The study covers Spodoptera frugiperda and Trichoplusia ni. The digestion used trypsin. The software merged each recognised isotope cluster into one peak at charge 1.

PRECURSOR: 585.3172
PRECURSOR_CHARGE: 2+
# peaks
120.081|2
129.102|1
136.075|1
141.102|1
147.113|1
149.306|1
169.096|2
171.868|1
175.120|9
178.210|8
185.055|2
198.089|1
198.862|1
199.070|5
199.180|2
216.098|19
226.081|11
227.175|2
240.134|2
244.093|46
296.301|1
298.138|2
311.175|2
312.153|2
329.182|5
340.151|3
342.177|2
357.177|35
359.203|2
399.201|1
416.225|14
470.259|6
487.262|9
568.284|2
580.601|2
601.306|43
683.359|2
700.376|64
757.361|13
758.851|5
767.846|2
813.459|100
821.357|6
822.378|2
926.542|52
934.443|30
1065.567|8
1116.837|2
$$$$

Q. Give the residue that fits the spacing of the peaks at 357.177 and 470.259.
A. The observed gap, 113.082, agrees with the residue mass of leucine or isoleucine (L/I), 113.084.

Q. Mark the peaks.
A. 175.120 (y1); 359.203 (y3); 416.225 (y4); 487.262 (y5); 601.306 (y6); 700.376 (y7); 813.459 (y8); 926.542 (y9); 244.093 (b2); 357.177 (b3); 470.259 (b4); 342.177 (y3-17); 399.201 (y4-17); 226.081 (b2-18); 340.151 (b3-17); 216.098 (a2); 329.182 (a3); 199.180 (internal IL-28); 227.175 (internal IL)

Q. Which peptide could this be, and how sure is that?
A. {"NEILVNAGPSR": "99%"}

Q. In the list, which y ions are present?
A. y1, y3, y4, y5, y6, y7, y8 and y9.

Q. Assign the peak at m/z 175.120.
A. m/z 175.120 represents y1, namely the last residue (R), charge 1+.